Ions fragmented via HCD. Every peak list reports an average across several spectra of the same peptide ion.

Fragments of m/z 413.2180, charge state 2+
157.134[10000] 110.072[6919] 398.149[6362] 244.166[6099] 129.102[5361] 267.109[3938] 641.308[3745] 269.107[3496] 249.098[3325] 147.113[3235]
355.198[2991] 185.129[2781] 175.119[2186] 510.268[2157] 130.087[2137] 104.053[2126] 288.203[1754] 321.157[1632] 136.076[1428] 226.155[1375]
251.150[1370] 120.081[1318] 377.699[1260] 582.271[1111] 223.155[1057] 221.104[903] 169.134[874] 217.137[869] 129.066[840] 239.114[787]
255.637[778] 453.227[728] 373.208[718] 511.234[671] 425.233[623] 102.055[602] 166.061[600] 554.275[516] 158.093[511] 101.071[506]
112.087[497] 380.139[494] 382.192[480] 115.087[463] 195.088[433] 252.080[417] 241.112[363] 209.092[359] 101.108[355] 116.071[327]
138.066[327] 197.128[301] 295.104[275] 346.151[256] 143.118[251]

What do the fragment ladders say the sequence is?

Given a precursor m/z of 413.2180 and a charge of 2+, the neutral mass equals 824.421 Da.

In the y series, reading runs from the C-terminus and begins at water plus a proton (19.018):
y1 147.113: +128.095 = K
y2 244.166: +97.053 = P
y3 373.208: +129.042 = E
y4 510.268: +137.060 = H
y5 641.308: +131.040 = M
Step from the last y ion to MH+: 184.12 = a gap (could be A + L/I, in either order)

With a proton (1.007) as the starting point, the b ladder from the N-terminus reads:
b2 185.129: +184.122 = a gap (could be A + L/I, in either order)
b4 453.227: +268.098 = a gap (could be H + M, in either order)
b5 582.271: +129.044 = E
How far from the last b ion to MH+ minus water? 225.15 = a gap (could be K + P, in either order)

These singly charged ions give only part of the sequence: [184.122]MHEPK.

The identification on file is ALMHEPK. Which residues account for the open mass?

The gap of 184.122 is AL, calculated 184.121.
The whole peptide comes to 824.421 Da, against 824.421 measured.

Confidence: 99%
Peak annotations: a(2) (157.134); imm. H (110.072); internal MHE (398.149); y(2) (244.166); y(1)-H2O (129.102); internal HE (267.109); y(5) (641.308); internal MH (269.107); internal HE-H2O (249.098); y(1) (147.113); y(3)-H2O (355.198); b(2) (185.129); y(4) (510.268); y(1)-NH3 (130.087); imm. M (104.053); y(5)^2 (321.157); y(2)-H2O (226.155); y(6)^2 (377.699); b(5) (582.271); internal HE-CO (239.114); y(4)^2 (255.637); b(4) (453.227); y(3) (373.208); internal LMHE (511.234); a(4) (425.233); imm. E (102.055); a(5) (554.275); internal MHE-H2O (380.139); internal LMH (382.192); internal MH-CO (241.112); imm. K (101.108)